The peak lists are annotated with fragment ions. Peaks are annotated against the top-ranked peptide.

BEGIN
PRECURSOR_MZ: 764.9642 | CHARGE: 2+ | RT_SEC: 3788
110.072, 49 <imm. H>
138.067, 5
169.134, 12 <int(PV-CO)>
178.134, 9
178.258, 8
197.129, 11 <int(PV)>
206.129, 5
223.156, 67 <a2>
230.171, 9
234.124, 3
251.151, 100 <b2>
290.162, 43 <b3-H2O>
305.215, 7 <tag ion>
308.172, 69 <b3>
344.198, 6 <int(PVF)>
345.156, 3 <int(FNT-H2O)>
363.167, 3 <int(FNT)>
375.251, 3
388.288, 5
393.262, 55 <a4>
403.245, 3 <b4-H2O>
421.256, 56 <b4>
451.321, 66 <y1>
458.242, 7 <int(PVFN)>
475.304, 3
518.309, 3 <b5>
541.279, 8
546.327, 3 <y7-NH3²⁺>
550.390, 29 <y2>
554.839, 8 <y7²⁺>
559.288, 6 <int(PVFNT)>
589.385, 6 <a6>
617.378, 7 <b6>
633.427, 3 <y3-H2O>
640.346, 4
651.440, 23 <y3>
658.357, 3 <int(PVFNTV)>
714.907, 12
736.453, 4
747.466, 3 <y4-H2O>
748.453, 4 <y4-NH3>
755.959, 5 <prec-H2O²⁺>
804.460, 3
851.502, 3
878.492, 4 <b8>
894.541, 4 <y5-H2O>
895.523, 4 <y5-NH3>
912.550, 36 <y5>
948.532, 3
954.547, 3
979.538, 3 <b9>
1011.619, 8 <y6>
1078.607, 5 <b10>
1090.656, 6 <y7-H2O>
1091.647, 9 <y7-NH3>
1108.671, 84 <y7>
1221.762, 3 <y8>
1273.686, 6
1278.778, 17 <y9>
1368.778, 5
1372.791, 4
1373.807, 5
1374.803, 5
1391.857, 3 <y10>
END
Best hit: HLGLPVFNTVK(+304.21)
Conf.: confident, 99%
Could also be: none in contention
Mods: a TMTpro tag on K11 | Precursor mass error: +2.7 ppm | Cleavages seen: 9 of 10 | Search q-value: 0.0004 | Measured neutral mass: 1527.914 Da | Residues whose order the peaks leave open: F7-N8

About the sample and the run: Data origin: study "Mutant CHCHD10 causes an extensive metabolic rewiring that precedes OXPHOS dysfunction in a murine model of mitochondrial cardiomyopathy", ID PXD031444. Species of origin: Mus musculus. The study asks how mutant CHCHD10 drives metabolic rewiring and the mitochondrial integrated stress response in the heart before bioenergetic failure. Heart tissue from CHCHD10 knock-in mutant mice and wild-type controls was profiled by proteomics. Experimental condition: material: heart. Digestion: trypsin. MS instrument: Orbitrap Fusion Lumos | fragmentation: HCD.